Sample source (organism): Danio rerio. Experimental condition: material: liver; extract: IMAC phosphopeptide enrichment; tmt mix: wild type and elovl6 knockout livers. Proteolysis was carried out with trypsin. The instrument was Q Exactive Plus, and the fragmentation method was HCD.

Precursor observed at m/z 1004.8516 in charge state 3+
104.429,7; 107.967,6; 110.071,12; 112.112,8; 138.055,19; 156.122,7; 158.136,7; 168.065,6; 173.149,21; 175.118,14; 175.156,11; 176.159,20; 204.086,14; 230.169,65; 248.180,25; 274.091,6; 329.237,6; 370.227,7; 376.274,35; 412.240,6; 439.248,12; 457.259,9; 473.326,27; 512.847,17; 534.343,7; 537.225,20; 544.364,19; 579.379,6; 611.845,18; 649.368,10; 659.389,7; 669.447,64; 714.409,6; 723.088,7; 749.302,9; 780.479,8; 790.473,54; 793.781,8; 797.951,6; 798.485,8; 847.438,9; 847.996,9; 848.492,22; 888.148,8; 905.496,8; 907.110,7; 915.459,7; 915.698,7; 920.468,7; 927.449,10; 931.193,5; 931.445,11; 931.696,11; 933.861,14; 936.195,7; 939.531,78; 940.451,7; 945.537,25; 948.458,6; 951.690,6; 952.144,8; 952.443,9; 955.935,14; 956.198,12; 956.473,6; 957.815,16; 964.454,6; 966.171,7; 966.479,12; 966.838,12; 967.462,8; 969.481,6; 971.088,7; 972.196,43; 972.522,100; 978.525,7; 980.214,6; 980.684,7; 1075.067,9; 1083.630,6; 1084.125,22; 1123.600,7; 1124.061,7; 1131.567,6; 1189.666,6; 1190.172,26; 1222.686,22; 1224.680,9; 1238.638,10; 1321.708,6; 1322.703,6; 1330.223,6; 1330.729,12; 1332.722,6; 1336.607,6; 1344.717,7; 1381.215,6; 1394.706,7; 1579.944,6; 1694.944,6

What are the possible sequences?
[+229.1629]-S[+79.9663]AS[+79.9663]PDK[+229.1629]NDK[+229.1629]PPTEEPPVK[+229.1629] (95%)

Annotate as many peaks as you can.
376.27 = y1 | 669.45 = y4 | 798.49 = y5 | 1222.69 = y9 | 611.85 = y9²⁺ | 1579.94 = y10 | 790.47 = y10²⁺ | 1694.94 = y11 | 848.00 = y11²⁺ | 1083.63 = y13²⁺ | 1189.67 = y15²⁺ | 780.48 = y5-H2O | 370.23 = b2-H3PO4 | 537.23 = b3-H3PO4 | 749.30 = b5-H3PO4 | 972.20 = precursor-H3PO4³⁺ | 230.17 = tag ion | 972.52 = precursor-H3PO4³⁺ isotope